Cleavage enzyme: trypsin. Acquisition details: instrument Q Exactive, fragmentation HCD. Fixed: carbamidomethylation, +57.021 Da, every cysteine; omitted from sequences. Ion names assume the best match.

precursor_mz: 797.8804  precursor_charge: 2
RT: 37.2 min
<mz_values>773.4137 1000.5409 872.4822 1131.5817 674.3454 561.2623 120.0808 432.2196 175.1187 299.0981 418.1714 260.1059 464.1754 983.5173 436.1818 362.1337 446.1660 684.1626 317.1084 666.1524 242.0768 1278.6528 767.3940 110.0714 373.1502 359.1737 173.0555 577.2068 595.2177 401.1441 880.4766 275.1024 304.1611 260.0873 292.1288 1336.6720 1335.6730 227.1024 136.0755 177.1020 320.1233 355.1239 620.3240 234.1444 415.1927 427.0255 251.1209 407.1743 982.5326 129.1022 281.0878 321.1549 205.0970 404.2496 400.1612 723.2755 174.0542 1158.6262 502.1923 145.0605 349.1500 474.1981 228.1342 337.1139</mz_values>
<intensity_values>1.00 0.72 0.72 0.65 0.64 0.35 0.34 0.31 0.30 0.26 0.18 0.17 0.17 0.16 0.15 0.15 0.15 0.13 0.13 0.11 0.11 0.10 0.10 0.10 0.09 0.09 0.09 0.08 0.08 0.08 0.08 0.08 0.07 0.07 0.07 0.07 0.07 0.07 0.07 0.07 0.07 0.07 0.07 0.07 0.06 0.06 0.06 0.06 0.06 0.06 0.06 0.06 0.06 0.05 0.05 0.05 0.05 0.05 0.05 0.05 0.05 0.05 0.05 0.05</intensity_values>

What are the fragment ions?
773.4137: y6; 1000.5409: y8; 872.4822: y7; 1131.5817: y9; 674.3454: y5; 561.2623: y4; 120.0808: immonium F; 432.2196: y3; 175.1187: y1; 299.0981: b4-H2O; 260.1059: internal-MQ; 464.1754: b5; 983.5173: y8-NH3; 436.1818: a5; 446.1660: b5-H2O; 317.1084: b4; 242.0768: b3-H2O; 1278.6528: y10; 359.1737: internal-MQV; 173.0555: b2; 577.2068: b6-H2O; 595.2177: b6; 304.1611: y2; 260.0873: b3; 292.1288: internal-SGF; 1336.6720: y11 iso1; 1335.6730: y11; 177.1020: internal-GF-CO; 415.1927: y3-NH3; 407.1743: internal-FMQ; 982.5326: y8-H2O; 205.0970: internal-GF; 723.2755: b7; 145.0605: a2; 349.1500: internal-GSGF; 228.1342: internal-QV

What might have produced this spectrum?
  DGSGFMQVVLEQER | confident, 99%

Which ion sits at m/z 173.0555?
Assignment for m/z 173.0555: b2, i.e. the first 2 residues (DG), charge 1+.

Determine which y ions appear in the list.
y1, y2, y3, y4, y5, y6, y7, y8, y9, y10 and y11.

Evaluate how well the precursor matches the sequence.
The m/z should be 797.8801 in theory, so the error is +0.3 ppm.